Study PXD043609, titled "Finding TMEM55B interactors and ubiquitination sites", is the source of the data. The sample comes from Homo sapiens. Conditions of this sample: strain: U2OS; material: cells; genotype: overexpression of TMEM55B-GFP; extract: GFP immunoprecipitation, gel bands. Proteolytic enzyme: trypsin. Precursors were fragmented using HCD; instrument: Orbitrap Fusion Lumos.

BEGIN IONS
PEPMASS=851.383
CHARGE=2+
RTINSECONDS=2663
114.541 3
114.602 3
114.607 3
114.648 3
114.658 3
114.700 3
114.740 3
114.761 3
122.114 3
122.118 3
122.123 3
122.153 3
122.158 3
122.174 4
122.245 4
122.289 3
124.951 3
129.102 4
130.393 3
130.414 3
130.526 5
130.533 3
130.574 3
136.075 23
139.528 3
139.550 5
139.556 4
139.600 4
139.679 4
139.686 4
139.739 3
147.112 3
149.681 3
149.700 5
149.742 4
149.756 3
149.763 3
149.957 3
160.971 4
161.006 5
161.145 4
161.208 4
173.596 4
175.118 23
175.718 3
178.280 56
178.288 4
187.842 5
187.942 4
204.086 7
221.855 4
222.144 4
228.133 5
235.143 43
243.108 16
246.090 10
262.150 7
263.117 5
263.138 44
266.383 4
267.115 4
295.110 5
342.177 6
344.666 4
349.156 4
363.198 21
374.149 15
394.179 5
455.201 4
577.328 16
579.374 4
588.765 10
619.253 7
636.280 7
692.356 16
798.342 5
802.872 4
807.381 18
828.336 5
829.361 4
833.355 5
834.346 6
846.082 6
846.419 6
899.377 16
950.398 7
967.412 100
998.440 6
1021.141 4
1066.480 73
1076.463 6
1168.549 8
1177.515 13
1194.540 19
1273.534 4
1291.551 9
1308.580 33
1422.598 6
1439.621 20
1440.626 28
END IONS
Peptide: VYMNQVC(+57.02)DDTITSR
Confidence: 0.99
Alternative assignments: none in contention
PTMs: carbamidomethylation on C7 | Backbone bonds with an ion: 11 of 13 | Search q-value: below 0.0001 | Observed mass: 1700.751 Da | Stretches of unproven order: V1-Y2, T10-I11
Peak assignments: {"175.118": "y1", "262.150": "y2", "363.198": "y3", "577.328": "y5", "692.356": "y6", "807.381": "y7", "967.412": "y8", "1066.480": "y9", "1194.540": "y10", "1308.580": "y11", "1439.621": "y12", "263.138": "b2", "394.179": "b3", "636.280": "b5", "1177.515": "y10-NH3", "588.765": "y10-H2O^2", "1291.551": "y11-NH3", "619.253": "b5-NH3", "1422.598": "b12-H2O", "235.143": "a2", "228.133": "int QV", "243.108": "int NQ", "246.090": "int MN", "267.115": "int YM-CO", "295.110": "int YM", "342.177": "int NQV", "374.149": "int MNQ", "136.075": "immonium Y", "1440.626": "y12 M+1"}